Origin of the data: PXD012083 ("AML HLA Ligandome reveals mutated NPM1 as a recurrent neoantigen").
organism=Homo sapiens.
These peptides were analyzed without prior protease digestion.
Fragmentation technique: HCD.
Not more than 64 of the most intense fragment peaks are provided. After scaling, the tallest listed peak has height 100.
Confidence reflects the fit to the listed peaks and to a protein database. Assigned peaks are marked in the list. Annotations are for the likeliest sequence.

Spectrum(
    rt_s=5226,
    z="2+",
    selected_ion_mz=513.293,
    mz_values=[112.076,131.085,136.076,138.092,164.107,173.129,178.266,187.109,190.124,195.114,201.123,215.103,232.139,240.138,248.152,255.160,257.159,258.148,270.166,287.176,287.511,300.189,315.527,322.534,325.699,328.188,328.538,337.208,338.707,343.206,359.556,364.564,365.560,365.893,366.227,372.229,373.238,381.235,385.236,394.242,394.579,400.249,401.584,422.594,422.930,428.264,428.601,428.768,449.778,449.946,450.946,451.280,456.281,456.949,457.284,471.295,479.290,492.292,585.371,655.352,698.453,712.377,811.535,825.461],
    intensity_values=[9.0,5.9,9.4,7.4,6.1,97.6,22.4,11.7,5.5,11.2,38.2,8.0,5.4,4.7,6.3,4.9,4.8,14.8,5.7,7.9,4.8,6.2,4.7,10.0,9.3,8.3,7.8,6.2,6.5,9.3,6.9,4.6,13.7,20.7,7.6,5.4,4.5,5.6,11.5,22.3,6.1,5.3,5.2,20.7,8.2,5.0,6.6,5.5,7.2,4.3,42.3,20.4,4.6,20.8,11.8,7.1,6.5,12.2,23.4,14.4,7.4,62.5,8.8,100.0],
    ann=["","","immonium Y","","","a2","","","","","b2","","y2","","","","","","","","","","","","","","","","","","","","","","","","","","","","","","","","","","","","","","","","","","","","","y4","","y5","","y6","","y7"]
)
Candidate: TVLGYFIGR (confident)
Chemical formula: C49H76N12O12
Calculated mass: 1024.5706 Da
Bond coverage: 5 of 8
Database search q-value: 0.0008
Protein's organism: Homo sapiens
Residues whose order the peaks leave open: T1-V2, F6-I7, G8-R9